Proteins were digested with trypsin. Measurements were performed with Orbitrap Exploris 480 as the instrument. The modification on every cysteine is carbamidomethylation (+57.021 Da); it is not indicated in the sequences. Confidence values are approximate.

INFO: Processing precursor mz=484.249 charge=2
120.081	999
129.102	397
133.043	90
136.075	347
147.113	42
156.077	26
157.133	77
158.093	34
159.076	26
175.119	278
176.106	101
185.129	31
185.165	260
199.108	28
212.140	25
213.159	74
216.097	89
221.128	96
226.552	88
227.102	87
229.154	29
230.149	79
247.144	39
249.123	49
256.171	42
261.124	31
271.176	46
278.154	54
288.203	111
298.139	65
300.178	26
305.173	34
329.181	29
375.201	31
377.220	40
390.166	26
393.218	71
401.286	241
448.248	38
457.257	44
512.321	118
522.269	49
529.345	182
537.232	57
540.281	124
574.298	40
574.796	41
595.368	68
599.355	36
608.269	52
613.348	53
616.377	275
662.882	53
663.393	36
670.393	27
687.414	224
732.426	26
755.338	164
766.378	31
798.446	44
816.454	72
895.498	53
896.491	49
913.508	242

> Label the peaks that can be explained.
m/z 147.113: y1 +K
m/z 278.154: y2 +M
m/z 537.232: y5 +GSD
m/z 608.269: y6 +A
m/z 755.338: y7 +F
m/z 213.159: b2 +VI
m/z 129.102: y1-18
m/z 261.124: y2-17
m/z 185.165: a2
m/z 216.097: AGS internal
m/z 120.081: F immonium

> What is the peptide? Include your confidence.
VIFAGSDMK (confidence 99%)
Another precursor seems to contribute: FTKYPEASQIIR, charge 3, m/z 484.93; its peaks: y1 175.119, b2 249.123, y2 288.203, b3 377.220, y3 401.286, y4 529.345, b4 540.281, y5 616.377, y6 687.414, b6 766.378, y7 816.454, y8 913.508